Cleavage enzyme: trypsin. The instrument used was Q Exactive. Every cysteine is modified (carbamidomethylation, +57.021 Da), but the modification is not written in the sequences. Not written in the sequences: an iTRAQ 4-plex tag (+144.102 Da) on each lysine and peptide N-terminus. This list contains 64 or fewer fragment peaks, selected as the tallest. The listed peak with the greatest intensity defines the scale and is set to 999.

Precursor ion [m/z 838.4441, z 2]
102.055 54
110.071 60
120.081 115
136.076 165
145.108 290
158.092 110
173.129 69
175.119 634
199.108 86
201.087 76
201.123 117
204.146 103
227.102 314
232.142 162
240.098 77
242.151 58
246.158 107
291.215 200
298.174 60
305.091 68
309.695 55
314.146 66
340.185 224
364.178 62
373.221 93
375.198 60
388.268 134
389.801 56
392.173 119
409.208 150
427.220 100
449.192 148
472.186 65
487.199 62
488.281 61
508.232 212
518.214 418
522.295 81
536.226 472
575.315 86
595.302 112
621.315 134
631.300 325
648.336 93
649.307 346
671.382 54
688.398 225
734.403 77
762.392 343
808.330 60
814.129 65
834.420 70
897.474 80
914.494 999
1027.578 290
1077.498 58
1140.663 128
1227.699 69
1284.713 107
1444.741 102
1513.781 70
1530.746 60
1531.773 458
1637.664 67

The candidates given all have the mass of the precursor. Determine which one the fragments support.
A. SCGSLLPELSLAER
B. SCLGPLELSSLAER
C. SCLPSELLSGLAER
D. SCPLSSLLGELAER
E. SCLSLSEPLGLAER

A - SCGSLLPELSLAER.

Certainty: firm, 99%
Peak annotations:
mz,ion
175.119,y1
375.198,y3
488.281,y4
575.315,y5
688.398,y6
914.494,y8
1027.578,y9
1140.663,y10
1227.699,y11
1284.713,y12
1444.741,y13
232.142,b1
392.173,b2
449.192,b3
536.226,b4
649.307,b5
762.392,b6
158.092,y1-NH3
897.474,y8-NH3
518.214,b4-H2O
631.300,b5-H2O
204.146,a1
364.178,a2
508.232,a4
621.315,a5
734.403,a6
173.129,SL-CO internal
199.108,PE-CO internal
201.087,AE internal
201.123,SL internal
227.102,PE internal
305.091,CGS internal
340.185,LPE internal
427.220,PELS internal
102.055,immonium E
145.108,cleaved tag